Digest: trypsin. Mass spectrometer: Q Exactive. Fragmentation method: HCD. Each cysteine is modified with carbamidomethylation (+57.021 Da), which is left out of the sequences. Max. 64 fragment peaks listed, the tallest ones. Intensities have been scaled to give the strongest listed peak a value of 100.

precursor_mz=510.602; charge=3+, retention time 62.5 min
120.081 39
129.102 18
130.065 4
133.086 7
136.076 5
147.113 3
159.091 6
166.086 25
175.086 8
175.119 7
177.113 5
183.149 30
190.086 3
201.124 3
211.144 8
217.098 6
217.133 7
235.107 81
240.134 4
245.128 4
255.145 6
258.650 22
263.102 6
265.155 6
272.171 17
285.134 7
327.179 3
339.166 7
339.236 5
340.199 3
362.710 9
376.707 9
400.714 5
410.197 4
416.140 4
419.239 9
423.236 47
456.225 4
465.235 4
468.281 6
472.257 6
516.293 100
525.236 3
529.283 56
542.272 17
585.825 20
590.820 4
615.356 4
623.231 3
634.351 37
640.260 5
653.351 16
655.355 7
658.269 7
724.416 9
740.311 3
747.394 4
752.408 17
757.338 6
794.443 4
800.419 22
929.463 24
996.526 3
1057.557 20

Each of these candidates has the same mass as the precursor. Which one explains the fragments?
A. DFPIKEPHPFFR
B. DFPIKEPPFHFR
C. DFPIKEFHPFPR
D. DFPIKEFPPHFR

Answer: C

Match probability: 0.99
Fragment matches: [(120.081, "imm F"), (175.119, "y1"), (183.149, "internal PI-28"), (211.144, "internal PI"), (217.133, "internal FP-28"), (235.107, "a2"), (245.128, "internal FP"), (255.145, "y2-17"), (258.650, "y4^2+"), (263.102, "b2"), (272.171, "y2"), (285.134, "internal FH"), (327.179, "y5^2+"), (400.714, "y6^2+"), (419.239, "y3"), (423.236, "y10^3+"), (456.225, "y7-18^2+"), (465.235, "y7^2+"), (468.281, "internal PIKE"), (472.257, "y11^3+"), (516.293, "y4"), (529.283, "y8^2+"), (542.272, "internal KEFH"), (585.825, "y9^2+"), (634.351, "y10^2+"), (653.351, "y5"), (752.408, "internal PIKEFH"), (800.419, "y6"), (929.463, "y7"), (1057.557, "y8")]